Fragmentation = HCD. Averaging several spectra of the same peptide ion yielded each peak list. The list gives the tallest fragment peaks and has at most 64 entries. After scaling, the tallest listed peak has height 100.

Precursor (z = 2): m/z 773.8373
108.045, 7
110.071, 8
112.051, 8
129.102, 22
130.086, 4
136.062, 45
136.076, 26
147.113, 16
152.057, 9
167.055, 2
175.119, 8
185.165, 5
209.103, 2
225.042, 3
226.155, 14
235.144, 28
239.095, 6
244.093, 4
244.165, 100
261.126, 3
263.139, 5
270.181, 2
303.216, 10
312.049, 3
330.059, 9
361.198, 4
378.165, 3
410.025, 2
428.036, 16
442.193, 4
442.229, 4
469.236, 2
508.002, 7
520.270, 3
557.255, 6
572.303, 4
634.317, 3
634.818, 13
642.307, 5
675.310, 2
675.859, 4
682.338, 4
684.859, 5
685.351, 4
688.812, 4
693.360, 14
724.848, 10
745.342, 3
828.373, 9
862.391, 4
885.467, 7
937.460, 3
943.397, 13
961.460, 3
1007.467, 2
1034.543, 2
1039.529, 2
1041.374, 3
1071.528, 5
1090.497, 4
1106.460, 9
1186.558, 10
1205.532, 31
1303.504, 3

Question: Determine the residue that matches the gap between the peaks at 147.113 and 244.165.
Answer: Gap of 97.052 observed, consistent with residue mass 97.053 for proline (P).

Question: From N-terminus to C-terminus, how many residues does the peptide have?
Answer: Number of residues: 13.

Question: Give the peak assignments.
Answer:
129.102: y1-H2O
130.086: y1-NH3
136.076: imm. Y
147.113: y1
226.155: y2-H2O
235.144: a2
244.165: y2
263.139: b2
378.165: b3
442.229: y4-H3PO4
557.255: y5-H3PO4
675.310: y12-H3PO4^2
685.351: y6-H3PO4
724.848: p-H3PO4^2
885.467: y8-H3PO4
1007.467: b9
1071.528: y10-H3PO4
1090.497: b10-H3PO4
1186.558: y11-H3PO4
1205.532: b11-H3PO4
1303.504: b11

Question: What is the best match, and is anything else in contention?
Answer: VYDGESLKDT[Phospho]DPK (99%)

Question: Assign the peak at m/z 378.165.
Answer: For m/z 378.165, the assignment is b3: the first 3 residues (VYD), charge 1+.

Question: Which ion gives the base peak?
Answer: m/z 244.165 is y2: the last 2 residues (PK), charge 1+.

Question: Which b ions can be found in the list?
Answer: b2, b3, b9 and b11.

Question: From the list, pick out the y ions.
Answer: y1 and y2.